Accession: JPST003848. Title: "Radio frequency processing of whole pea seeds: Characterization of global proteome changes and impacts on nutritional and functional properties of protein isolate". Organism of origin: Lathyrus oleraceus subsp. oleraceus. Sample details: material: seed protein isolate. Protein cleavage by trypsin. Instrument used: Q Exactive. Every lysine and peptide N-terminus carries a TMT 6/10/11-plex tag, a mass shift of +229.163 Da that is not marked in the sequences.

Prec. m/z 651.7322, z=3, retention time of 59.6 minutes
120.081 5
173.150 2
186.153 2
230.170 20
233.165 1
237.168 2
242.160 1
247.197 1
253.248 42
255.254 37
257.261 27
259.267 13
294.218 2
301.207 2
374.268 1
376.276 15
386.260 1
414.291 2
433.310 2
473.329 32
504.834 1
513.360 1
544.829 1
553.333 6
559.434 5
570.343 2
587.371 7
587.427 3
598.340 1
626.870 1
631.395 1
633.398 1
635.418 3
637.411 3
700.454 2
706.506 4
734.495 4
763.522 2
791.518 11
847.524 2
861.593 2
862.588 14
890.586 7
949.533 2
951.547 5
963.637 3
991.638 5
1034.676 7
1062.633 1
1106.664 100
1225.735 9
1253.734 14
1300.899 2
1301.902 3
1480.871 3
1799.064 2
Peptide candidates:
  KFGVTDFINPK (very strong)
Elemental formula: C84[13C]12H152N17[15N]3O22 | Theoretical neutral mass: 1952.1704 Da | Mass error: +2.3 ppm | Backbone bonds with an ion: 10 of 10 | Protein: Alcohol dehydrogenase 1 (KIW84_052486, A0A9D5AHH6) | Position in protein: 239-249 | Organism: Pisum sativum | Measured neutral mass: 1952.175 Da
Peaks accounted for: y1 at 376.28, y2 at 473.33, y2²⁺ at 237.17, y3 at 587.37, y4 at 700.45, y5 at 847.52, b1 at 587.43, b1²⁺ at 294.22, b2 at 734.50, b3 at 791.52, b4 at 890.59, b5 at 991.64, b6 at 1106.66, b7 at 1253.73, y3-NH3 at 570.34, b6-H2O²⁺ at 544.83, a1 at 559.43, a2 at 706.51, a3 at 763.52, a4 at 862.59, a5 at 963.64, a7 at 1225.74, F immonium at 120.08, whole tag at 230.17